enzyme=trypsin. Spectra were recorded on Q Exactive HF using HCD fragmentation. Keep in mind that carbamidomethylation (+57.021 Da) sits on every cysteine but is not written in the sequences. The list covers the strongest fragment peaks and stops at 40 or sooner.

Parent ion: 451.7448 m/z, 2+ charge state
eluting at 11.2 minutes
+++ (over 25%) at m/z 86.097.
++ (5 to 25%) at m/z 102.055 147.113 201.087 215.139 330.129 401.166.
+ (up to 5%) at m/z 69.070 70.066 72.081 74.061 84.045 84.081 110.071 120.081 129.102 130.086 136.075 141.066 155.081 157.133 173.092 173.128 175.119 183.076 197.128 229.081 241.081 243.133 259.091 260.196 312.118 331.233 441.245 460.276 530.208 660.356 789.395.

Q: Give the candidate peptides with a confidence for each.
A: IEAEEAIK
Match confidence: very high

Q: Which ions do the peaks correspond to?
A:
86.097: immonium L/I
215.139: a(2)+
201.087: EA internal
330.129: EAE internal
102.055: immonium E
147.113: y(1)+
401.166: AEEA internal
129.102: y(1)-H2O+
84.081: immonium K-NH3
243.133: b(2)+
660.356: y(6)+
260.196: y(2)+
130.086: y(1)-NH3+
84.045: immonium E-H2O
312.118: EAE-H2O internal
331.233: y(3)+
173.092: EA-CO internal
789.395: y(7)+
259.091: EE internal
460.276: y(4)+
183.076: EA-H2O internal
241.081: EE-H2O internal

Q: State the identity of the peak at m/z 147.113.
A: The ion at m/z 147.113 is y(1)+, corresponding to the last residue (K), charge 1+.